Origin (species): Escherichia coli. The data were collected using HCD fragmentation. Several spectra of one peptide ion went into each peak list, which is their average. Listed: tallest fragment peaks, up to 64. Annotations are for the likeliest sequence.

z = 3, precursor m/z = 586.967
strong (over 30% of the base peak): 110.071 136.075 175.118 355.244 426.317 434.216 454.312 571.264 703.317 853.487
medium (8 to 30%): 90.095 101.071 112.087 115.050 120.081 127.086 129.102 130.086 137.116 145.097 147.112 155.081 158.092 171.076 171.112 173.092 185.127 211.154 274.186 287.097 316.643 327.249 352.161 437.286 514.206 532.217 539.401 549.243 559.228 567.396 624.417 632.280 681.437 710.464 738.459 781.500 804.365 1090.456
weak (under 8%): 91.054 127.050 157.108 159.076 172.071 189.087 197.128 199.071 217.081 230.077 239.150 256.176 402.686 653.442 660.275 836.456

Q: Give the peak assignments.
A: 185.127: y1; 256.176: b2; 355.244: b3; 454.312: b4; 567.396: b5; 624.417: b6; 681.437: b7; 738.459: b8; 853.487: b9; 559.228: y10-H2O++; 239.150: b2-NH3; 120.081: b2-NH3++; 437.286: b4-NH3; 836.456: b9-NH3; 327.249: a3; 426.317: a4; 539.401: a5; 653.442: a7; 710.464: a8; 172.071: int GGG; 230.077: int GGD; 287.097: int GGGD; 112.087: immonium R-NH3

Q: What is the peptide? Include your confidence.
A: RVVVLGGGDTTMDC[+57.0215]LR[+10.0083] [0.99]